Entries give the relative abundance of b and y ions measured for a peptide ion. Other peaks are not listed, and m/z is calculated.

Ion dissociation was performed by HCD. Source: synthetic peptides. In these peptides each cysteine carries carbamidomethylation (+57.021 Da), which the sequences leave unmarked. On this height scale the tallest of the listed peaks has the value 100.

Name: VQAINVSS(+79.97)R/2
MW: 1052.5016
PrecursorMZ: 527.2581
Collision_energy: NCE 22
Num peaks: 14
175.12 1 y1
228.13 66 b2
299.17 31 b3
412.26 10 b4
413.69 1 y7++
429.15 7 y3
477.72 22 y8++
526.30 3 b5
528.22 5 y4
625.37 4 b6
642.26 29 y5
755.34 22 y6
826.38 100 y7
954.44 1 y8

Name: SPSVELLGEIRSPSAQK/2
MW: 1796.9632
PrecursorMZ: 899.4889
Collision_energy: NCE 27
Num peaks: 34
147.11 12 y1
185.09 8 b2
272.12 7 b3
275.17 8 y2
346.21 6 y3
371.19 6 b4
500.24 23 b5
530.29 10 y5
593.33 3 y11++
613.32 35 b6
617.33 13 y6
649.88 6 y12++
714.40 10 y13++
726.40 18 b7
763.93 9 y14++
773.43 15 y7
783.42 5 b8
807.45 30 y15++
826.44 15 b16++
855.97 12 y16++
886.51 28 y8
912.47 10 b9
1015.55 14 y9
1025.55 4 b10
1072.57 100 y10
1181.65 14 b11
1185.66 51 y11
1268.68 9 b12
1298.74 29 y12
1427.79 32 y13
1452.77 4 b14
1523.81 13 b15
1613.89 10 y15
1651.86 10 b16